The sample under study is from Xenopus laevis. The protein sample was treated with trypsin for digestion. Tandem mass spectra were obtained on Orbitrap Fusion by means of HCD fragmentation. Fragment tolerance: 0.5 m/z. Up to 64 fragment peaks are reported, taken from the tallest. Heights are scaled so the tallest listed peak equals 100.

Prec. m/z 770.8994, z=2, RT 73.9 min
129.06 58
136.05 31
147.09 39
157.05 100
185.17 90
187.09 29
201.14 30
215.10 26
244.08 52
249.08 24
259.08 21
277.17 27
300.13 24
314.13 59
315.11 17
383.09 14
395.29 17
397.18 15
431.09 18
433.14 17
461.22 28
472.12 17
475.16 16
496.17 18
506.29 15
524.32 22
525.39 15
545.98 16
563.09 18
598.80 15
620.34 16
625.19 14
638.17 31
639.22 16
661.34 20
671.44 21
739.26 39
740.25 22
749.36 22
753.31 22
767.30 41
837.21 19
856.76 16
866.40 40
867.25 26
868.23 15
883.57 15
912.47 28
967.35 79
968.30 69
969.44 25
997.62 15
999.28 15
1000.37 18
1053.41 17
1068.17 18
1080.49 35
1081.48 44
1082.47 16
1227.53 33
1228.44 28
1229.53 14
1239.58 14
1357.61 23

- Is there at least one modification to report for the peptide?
  The answer is no.

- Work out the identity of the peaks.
  147.09 y1+ | 395.29 y3+ | 524.32 y4+ | 638.17 y5+ | 767.30 y6+ | 866.40 y7+ | 967.35 y8+ | 1080.49 y9+ | 1227.53 y10+ | 185.17 b2+ | 314.13 b3+ | 461.22 b4+ | 129.06 y1-H2O+ | 277.17 y2-NH3+ | 506.29 y4-H2O+ | 620.34 y5-H2O+ | 1000.37 b9-NH3+ | 157.05 a2+ | 433.14 a4+ | 639.22 y5+ M+1 | 867.25 y7+ M+1 | 1228.44 y10+ M+1

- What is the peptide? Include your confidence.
  AIEFLTVENETFK
Certainty: confident
Other possibilities: nothing close

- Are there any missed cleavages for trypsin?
  No missed sites.